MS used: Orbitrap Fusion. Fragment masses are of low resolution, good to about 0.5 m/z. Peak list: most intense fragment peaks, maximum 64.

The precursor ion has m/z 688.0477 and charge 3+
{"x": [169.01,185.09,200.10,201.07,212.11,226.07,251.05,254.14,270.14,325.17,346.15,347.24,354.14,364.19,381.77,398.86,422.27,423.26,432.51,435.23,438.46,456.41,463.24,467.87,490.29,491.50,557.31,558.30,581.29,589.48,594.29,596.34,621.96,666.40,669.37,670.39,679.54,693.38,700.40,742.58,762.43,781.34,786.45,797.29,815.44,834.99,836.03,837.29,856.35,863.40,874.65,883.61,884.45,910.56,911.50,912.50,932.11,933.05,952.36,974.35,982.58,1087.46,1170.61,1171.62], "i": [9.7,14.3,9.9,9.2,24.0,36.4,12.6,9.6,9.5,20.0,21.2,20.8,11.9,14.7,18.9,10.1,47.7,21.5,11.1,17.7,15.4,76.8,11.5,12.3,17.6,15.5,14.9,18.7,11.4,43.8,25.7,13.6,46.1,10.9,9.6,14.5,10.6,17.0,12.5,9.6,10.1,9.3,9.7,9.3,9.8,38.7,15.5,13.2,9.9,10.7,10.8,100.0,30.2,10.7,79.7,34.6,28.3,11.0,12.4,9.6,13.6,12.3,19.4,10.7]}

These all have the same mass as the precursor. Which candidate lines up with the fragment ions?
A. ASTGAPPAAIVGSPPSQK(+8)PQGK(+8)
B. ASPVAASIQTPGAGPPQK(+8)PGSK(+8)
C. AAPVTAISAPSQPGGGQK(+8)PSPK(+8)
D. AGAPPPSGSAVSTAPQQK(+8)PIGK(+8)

D = AGAPPPSGSAVSTAPQQK(+8)PIGK(+8).

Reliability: secure, 99%
Matched peaks: y18^2 (883.61), y8 (911.50), y8^2 (456.41), y4 (422.27), y19^3 (621.96), y18^3 (589.48), y17^2 (834.99), y8+i (912.50), y19^2 (932.11), y2 (212.11), y3 (325.17), y11 (1170.61), y5 (558.30), b12^2 (490.29), y9 (982.58), a6 (463.24), y11+i (1171.62), b3 (200.10), y16^2 (786.45), y6-NH3 (669.37)